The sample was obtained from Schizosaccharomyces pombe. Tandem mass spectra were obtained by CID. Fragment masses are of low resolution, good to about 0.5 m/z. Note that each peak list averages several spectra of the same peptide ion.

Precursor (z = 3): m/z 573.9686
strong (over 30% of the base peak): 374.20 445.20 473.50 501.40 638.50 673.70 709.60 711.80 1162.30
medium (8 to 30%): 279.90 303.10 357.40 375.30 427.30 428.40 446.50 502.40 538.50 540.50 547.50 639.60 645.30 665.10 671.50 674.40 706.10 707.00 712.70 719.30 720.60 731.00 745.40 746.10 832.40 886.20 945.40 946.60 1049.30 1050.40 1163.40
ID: TELAELNDYLLAAQR, probability 99%
Elemental formula: C75H122N20O26
Explained intensity: 55%
Cleavages seen: 7 of 14
Protein: Protein slt1 (slt1, O13791)
Protein's organism: Schizosaccharomyces pombe
Order not fixed by the main ion series: T1-E2, L3-D8, Q14-R15
Assigned peaks: 445.20 (y4), 673.70 (b12++), 374.20 (y3), 638.50 (b11++), 709.60 (b13++), 1162.30 (b10), 745.40 (y13++), 671.50 (y6), 1163.40 (b10 M+1), 886.20 (b8), 1049.30 (b9), 303.10 (y2), 1050.40 (b9 M+1), 279.90 (y5++), 375.30 (y3 M+1)